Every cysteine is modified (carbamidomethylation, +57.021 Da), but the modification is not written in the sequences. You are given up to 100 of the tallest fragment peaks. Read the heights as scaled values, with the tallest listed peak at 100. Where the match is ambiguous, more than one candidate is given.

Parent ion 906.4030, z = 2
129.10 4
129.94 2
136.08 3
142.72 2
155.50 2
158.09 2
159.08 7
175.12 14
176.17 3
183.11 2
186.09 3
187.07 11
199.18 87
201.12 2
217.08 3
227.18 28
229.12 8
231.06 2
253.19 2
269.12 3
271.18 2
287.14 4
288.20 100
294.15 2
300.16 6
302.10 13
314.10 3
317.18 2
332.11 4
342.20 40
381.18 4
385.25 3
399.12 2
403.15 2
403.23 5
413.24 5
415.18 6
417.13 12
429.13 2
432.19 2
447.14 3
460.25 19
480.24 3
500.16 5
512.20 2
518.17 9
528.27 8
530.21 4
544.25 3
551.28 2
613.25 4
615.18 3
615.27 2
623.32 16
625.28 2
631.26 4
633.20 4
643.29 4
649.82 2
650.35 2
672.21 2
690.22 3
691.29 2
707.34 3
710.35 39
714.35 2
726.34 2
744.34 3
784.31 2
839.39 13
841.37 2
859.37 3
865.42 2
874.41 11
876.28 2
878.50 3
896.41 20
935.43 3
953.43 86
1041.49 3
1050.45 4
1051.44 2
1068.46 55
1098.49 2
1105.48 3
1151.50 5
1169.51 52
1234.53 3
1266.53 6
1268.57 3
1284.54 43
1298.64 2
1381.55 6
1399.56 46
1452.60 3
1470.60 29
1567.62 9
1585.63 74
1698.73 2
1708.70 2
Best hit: LIDADDTDGGESYGDIR (99%)
Chemical formula: C74H114N20O33; Calculated mass: 1810.7857 Da; Matched intensity: 86%; Bond coverage: 15 of 16; Protein: Putative xylanase (PBR_0285, D8DV06); Residues: 397-413
Fragment matches:
y1: 175.12
y2: 288.20
y3: 403.23
y4: 460.25
y5: 623.32
y6: 710.35
y7: 839.39
y8: 896.41
y9: 953.43
y10: 1068.46
y11: 1169.51
y12: 1284.54
y13: 1399.56
y14: 1470.60
y15: 1585.63
b2: 227.18
b3: 342.20
b4: 413.24
b5: 528.27
b6: 643.29
b7: 744.34
b8: 859.37
y1-NH3: 158.09
y2-NH3: 271.18
y9-H2O: 935.43
y10-H2O: 1050.45
y10-NH3: 1051.44
y11-H2O: 1151.50
y12-H2O: 1266.53
y13-H2O: 1381.55
y14-H2O: 1452.60
y15-H2O: 1567.62
y15-H2O++: 784.31
b7-H2O: 726.34
a2: 199.18
DA-CO internal: 159.08
DA internal: 187.07
ID-CO internal: 201.12
DT internal: 217.08
ID internal: 229.12
DD internal: 231.06
IDA internal: 300.16
DAD internal: 302.10
DDT-H2O internal: 314.10
DDT internal: 332.11
ADDT internal: 403.15
IDAD internal: 415.18
DADD internal: 417.13
DDTD internal: 447.14
imm(Y): 136.08

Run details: Organism: Segatella baroniae B14. Experimental condition: strain: B14; material: cells; medium: M2-B. Protease: trypsin. Which instrument and fragmentation? Q Exactive HF and HCD.